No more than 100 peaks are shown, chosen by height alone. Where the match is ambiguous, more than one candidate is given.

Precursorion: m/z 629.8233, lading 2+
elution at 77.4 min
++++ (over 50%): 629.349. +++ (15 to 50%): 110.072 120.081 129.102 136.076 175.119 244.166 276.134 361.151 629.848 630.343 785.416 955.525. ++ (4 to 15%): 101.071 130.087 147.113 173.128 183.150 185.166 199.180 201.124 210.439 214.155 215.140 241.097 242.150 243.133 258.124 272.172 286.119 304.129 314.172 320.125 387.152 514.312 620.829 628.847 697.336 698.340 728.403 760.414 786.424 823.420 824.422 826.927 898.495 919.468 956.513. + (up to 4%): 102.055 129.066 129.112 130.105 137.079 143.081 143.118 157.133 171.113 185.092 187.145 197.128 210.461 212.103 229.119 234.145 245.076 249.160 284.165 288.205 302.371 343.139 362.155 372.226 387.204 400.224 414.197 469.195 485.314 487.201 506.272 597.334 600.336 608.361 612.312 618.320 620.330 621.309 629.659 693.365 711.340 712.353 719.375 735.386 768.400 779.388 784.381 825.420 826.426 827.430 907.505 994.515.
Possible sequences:
1. [Acetyl]-NFGIGQDIQPK: 99%
Modified residues: acetylation on the N-terminus | Precursor mass error: -2.6 ppm | Intensity explained: 36%
Annotation: 785.42 (y7) | 129.10 (y1-18) | 361.15 (b3) | 120.08 (immonium F) | 955.53 (y9) | 244.17 (y2) | 276.13 (a2) | 304.13 (b2) | 147.11 (y1) | 786.42 (y7 iso1) | 286.12 (b2-18) | 101.07 (immonium Q) | 898.50 (y8) | 130.09 (y1-17) | 728.40 (y6) | 414.20 (internal-IGQD) | 621.31 (p-17^2) | 343.14 (b3-18) | 600.34 (y5) | 129.07 (a1) | 362.16 (b3 iso1) | 485.31 (y4) | 372.23 (y3) | 130.11 (y1-18 iso1)

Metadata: The sample material stems from Homo sapiens. Experimental condition: material: cultured breast cancer cells. The digestion used trypsin. The method of fragmentation was HCD.